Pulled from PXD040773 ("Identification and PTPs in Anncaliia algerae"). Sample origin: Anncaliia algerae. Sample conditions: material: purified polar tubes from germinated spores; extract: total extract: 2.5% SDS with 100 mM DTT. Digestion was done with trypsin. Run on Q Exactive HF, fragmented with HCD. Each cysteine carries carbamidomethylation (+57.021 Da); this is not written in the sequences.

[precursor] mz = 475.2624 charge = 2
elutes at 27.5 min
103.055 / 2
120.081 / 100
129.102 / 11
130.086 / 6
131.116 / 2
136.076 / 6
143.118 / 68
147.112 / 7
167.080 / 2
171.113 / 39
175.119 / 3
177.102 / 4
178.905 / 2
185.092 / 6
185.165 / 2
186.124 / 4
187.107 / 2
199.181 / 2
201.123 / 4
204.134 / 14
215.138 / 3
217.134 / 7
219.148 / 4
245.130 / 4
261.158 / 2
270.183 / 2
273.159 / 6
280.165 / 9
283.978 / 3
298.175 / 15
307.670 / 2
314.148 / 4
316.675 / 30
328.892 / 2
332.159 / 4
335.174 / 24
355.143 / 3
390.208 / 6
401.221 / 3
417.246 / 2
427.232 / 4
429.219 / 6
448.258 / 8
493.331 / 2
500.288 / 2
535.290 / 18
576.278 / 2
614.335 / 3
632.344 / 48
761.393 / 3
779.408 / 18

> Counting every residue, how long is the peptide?
Length: 9 residues.

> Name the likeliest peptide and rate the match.
#1 AVFPSIMGK | 99%

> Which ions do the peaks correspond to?
ion	m/z
imm. F	120.08
a2+	143.12
y6+	632.34
b2+	171.11
y6++	316.68
y3+	335.17
y7+	779.41
y5+	535.29
internal-PSI	298.18
y2+	204.13
y1-H2O+	129.10
internal-PSI-H2O	280.17
y4+	448.26
y1+	147.11
internal-FP-CO	217.13
y7++	390.21
internal-PS	185.09
internal-PSIM	429.22
y1-NH3+	130.09
internal-FPS-H2O	314.15
y2-H2O+	186.12
internal-FPS	332.16
internal-FP	245.13
internal-SI	201.12
y6-H2O+	614.34
y7-H2O+	761.39
internal-PS-H2O	167.08
y6-H2O++	307.67
y2-NH3+	187.11

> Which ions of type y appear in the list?
y1, y2, y3, y4, y5, y6 and y7.

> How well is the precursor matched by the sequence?
Referenced to the computed m/z of 475.2624, the error is 0.0 ppm.